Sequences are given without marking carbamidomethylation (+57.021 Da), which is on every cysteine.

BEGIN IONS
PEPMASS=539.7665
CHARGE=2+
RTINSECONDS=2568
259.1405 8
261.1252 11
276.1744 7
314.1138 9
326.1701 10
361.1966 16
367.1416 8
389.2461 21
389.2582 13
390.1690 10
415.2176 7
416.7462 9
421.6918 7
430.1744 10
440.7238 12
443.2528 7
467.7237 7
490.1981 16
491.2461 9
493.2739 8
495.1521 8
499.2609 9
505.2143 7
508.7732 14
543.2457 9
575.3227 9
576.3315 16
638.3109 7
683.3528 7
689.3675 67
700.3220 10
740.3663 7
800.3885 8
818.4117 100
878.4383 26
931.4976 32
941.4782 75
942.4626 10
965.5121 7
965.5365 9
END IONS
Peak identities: {"y6": 818.4117, "y5": 689.3675, "y7": 931.4976, "y3": 389.2461, "b2": 261.1252, "b3-CH4SO": 326.1701, "b3": 390.1690, "y4": 575.3227, "y6-H2O": 800.3885, "y2-NH3": 259.1405}
Assignment: M[Oxidation]LENWITR
Posterior probability: 0.99
Modifications: oxidation on M1
Molecular formula: C47H75N13O14S
Monoisotopic mass: 1077.5277 Da
Mass error: -8.6 ppm
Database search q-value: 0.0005
Protein: Glutamyl aminopeptidase (ENPEP, Q32LQ0)
Position in protein: 490-497
Taxon: Bos taurus

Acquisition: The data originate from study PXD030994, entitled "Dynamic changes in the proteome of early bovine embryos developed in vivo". Material from Bos taurus was analysed. The protein sample was treated with trypsin for digestion. For these measurements the instrument was timsTOF Pro.